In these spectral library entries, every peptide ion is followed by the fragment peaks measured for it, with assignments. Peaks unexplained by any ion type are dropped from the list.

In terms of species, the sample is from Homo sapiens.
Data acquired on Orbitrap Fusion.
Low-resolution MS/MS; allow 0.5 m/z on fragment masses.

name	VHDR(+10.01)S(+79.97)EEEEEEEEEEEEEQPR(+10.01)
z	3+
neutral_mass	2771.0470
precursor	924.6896
mass       I          ion
185.07     25         y1
237.09     38         b2
264.17     25         y2-H2O
282.15     90         y2
352.00     29         b3
410.20     38         y3
472.18     29         b7^2+
536.89     63         b8^2+
539.27     46         y4
552.37     23         b9-H3PO4^2+
587.24     29         b5-H3PO4
601.26     54         b9^2+
665.75     46         b10^2+
668.32     65         y5
669.28     19         y5 iso1
681.24     44         b11-H3PO4^2+
716.33     21         b6-H3PO4
730.33     67         b11^2+
745.96     18         b12-H3PO4^2+
795.00     31         b12^2+
797.30     77         y6
798.33     38         y6 iso1
810.51     21         b13-H3PO4^2+
845.37     31         b7-H3PO4
915.47     53         y14^2+
943.30     25         b7
974.36     26         b8-H3PO4
1037.41    26         y8-H2O
1038.29    21         y8-H2O iso1
1044.62    17         y16^2+
1055.35    100        y8
1056.36    55         y8 iso1
1072.31    39         b8
1073.45    20         b8 iso1
1103.46    21         b9-H3PO4
1104.45    17         b9-H3PO4 iso1
1167.46    25         y9-NH3
1184.47    77         y9
1185.46    37         y9 iso1
1201.40    27         b9
1219.43    21         y19-H3PO4^2+
1232.45    17         b10-H3PO4
1295.46    19         y10-H2O
1313.42    43         y10
1314.48    34         y10 iso1
1330.46    25         b10
1361.46    18         b11-H3PO4
1424.48    19         y11-H2O
Posterior probability: 0.99

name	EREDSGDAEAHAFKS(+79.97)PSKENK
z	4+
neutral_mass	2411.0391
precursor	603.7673
mass       I          ion
261.11     23         y2
395.24     21         b7^2+
518.26     21         y4
530.26     27         b4
571.11     36         b15^3+
579.45     48         precursor-H3PO4^4+
635.07     100        b12^2+
674.38     20         b6
702.53     38         y6
703.40     20         y6 iso1
708.44     37         b13^2+
763.44     24         b14-H2O^2+ or y14-H3PO4^2+
771.39     23         y7-H3PO4 or b7-H2O
772.52     76         b14^2+
789.21     68         b7
790.33     34         b7 iso1
860.26     19         b8
989.38     44         b9
1060.31    45         b10
1061.43    25         b10 iso1
Posterior probability: 0.95